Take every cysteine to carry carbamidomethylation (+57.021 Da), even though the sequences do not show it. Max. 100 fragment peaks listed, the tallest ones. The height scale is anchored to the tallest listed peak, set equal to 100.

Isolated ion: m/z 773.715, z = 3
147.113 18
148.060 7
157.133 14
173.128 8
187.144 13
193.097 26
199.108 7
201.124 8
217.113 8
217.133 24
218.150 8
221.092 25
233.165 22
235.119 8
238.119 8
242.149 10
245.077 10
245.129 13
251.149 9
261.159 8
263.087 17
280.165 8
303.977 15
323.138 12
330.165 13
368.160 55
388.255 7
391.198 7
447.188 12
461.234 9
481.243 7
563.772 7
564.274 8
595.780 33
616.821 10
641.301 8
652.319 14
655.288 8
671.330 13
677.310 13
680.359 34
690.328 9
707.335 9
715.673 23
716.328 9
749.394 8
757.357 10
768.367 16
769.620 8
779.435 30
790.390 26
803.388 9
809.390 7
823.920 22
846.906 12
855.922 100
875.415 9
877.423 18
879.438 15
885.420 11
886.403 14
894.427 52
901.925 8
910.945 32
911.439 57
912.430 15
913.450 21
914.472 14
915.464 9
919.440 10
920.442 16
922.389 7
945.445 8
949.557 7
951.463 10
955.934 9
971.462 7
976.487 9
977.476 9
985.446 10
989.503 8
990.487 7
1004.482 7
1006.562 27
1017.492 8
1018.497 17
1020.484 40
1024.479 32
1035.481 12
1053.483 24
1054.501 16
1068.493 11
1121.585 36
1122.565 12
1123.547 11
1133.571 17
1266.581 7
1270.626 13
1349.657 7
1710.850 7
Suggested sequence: GYFIQPTVFSDVTDDM(ox)RIAK [strong]
PTMs: oxidation on M16
Molecular formula: C104H159N25O33S
Bonds covered: 9 of 19
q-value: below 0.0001
Protein match: Aldehyde dehydrogenase 1A1 (ALDH1A1, P48644)
Location: 379-398
Observed mass: 2318.123 Da
Annotated peaks: y1 = 147.113, a2 = 193.097, y2-NH3 = 201.124, y2 = 218.150, b2 = 221.092, b3 = 368.160, b4 = 481.243, y12(2+) = 707.335, y6 = 749.394, b7-NH3 = 790.390, y15-CH4SO(2+) = 823.920, y15-H2O(2+) = 846.906, y15(2+) = 855.922, y16-H2O(2+) = 910.945, y16-NH3(2+) = 911.439, y17(2+) = 976.487, b10-H2O = 1122.565, b10-NH3 = 1123.547, y11 = 1266.581, y15 = 1710.850
Likely co-fragmented peptide: KM(ox)DEYVASLHLPSFDAHLTELTDDQAK (4+, m/z 773.38): y4 = 461.234, y6 = 677.310, y8 = 919.440, y9 = 1020.484, y10 = 1133.571, y11 = 1270.626

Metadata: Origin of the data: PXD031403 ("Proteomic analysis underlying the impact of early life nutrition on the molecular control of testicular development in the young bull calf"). The sample derives from Bos taurus. Conditions of this sample: material: testes parenchyma. Digestion of the proteins employed trypsin. The fragmentation method was HCD, and the measurements were made on Q Exactive.